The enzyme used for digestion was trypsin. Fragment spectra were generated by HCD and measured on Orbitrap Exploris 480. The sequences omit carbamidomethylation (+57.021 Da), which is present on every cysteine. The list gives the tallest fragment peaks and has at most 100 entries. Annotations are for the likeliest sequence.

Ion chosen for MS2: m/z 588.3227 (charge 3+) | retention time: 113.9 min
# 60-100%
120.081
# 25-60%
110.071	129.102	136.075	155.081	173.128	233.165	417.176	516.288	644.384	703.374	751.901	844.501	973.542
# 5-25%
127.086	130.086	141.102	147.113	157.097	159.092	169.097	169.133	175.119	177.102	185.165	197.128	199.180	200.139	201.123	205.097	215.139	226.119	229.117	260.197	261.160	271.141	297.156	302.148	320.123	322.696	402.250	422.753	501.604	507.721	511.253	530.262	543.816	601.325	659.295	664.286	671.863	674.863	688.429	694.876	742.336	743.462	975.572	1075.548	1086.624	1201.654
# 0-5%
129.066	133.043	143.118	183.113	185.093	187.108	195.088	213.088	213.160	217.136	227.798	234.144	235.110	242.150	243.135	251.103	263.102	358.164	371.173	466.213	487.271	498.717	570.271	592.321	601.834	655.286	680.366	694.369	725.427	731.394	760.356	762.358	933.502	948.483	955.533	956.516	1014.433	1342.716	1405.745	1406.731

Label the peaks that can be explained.
y1 175.119; y3 402.250; y4 516.288; y5 644.384; y5 2+ 322.696; y7 844.501; y7 2+ 422.753; y8 973.542; y8 2+ 487.271; y9 1086.624; y9 2+ 543.816; y10 1201.654; y10 2+ 601.325; y11 2+ 674.863; y12 1405.745; y12 2+ 703.374; y13 2+ 751.901; y13 3+ 501.604; b2 261.160; y8-H2O 955.533; y8-NH3 956.516; y10-H2O 2+ 592.321; y12-H2O 2+ 694.369; a2 233.165; int(PG-CO) 127.086; int(PG) 155.081; int(TV-CO) 173.128; int(GF-CO) 177.102; int(TV-H2O) 183.113; int(TV) 201.123; int(GF) 205.097; int(LE-CO) 215.139; int(DL) 229.117; int(FD-CO) 235.110; int(LE) 243.135; int(FD) 263.102; int(FPG) 302.148; int(GFD) 320.123; int(PGFD) 417.176; int(PGFDL) 530.262; immonium F 120.081; y12-H2O 2+ isotope 694.876

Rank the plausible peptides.
LFPGFDLETVKNNLR - confident, 99%